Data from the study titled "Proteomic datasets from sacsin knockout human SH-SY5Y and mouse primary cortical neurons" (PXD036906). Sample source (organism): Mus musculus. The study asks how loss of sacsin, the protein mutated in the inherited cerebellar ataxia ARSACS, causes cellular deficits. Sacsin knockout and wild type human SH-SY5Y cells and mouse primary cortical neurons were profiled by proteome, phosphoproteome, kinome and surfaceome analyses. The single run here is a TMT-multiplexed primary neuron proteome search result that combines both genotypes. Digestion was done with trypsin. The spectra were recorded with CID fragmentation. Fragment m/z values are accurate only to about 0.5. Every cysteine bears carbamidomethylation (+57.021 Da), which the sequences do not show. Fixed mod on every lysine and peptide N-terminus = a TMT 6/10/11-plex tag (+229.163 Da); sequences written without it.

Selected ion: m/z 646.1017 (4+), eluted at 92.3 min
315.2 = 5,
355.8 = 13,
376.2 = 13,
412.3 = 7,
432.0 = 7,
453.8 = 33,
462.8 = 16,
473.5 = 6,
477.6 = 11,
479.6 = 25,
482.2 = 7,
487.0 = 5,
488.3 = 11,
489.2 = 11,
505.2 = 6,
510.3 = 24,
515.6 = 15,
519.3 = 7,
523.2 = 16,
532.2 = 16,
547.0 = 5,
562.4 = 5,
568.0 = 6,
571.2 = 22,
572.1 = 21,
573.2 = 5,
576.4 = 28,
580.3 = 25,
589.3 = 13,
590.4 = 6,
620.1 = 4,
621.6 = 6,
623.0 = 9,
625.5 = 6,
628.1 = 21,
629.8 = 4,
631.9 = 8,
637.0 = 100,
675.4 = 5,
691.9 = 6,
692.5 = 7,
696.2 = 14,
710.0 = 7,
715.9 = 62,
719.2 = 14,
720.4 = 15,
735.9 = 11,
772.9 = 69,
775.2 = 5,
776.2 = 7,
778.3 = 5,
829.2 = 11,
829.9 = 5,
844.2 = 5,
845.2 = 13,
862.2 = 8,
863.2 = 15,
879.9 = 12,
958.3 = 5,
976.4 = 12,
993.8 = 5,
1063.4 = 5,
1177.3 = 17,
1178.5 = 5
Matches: {"DHIDITINPVQMLHDFSK": "99%"}
Chemical formula: C110[13C]8H187N27[15N]2O33S
Calculated mass: 2580.3776 Da
Backbone bonds with an ion: 8 of 17
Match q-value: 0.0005
Residues the ladder does not order: D1-H2, I3-D4, P9-M12, L13-S17
Fragment assignments:
315.2 = 5 (unknown),
355.8 = 13 (b4++),
376.2 = 13 (y1),
412.3 = 7 (b5++),
432.0 = 7 (unknown),
453.8 = 33 (unknown),
462.8 = 16 (b6++),
473.5 = 6 (unknown),
477.6 = 11 (y10+++),
479.6 = 25 (unknown),
482.2 = 7 (b2),
487.0 = 5 (unknown),
488.3 = 11 (y6++),
489.2 = 11 (unknown),
505.2 = 6 (unknown),
510.3 = 24 (unknown),
515.6 = 15 (unknown),
519.3 = 7 (b7++),
523.2 = 16 (unknown),
532.2 = 16 (unknown),
547.0 = 5 (unknown),
562.4 = 5 (unknown),
568.0 = 6 (unknown),
571.2 = 22 (unknown),
572.1 = 21 (unknown),
573.2 = 5 (unknown),
576.4 = 28 (b8++),
580.3 = 25 (unknown),
589.3 = 13 (unknown),
590.4 = 6 (unknown),
620.1 = 4 (unknown),
621.6 = 6 (unknown),
623.0 = 9 (unknown),
625.5 = 6 (unknown),
628.1 = 21 (unknown),
629.8 = 4 (unknown),
631.9 = 8 (unknown),
637.0 = 100 (unknown),
675.4 = 5 (unknown),
691.9 = 6 (unknown),
692.5 = 7 (unknown),
696.2 = 14 (unknown),
710.0 = 7 (unknown),
715.9 = 62 (y10++),
719.2 = 14 (unknown),
720.4 = 15 (unknown),
735.9 = 11 (unknown),
772.9 = 69 (y11++),
775.2 = 5 (unknown),
776.2 = 7 (unknown),
778.3 = 5 (unknown),
829.2 = 11 (unknown),
829.9 = 5 (unknown),
844.2 = 5 (unknown),
845.2 = 13 (unknown),
862.2 = 8 (unknown),
863.2 = 15 (unknown),
879.9 = 12 (y13++),
958.3 = 5 (unknown),
976.4 = 12 (unknown),
993.8 = 5 (unknown),
1063.4 = 5 (unknown),
1177.3 = 17 (unknown),
1178.5 = 5 (unknown)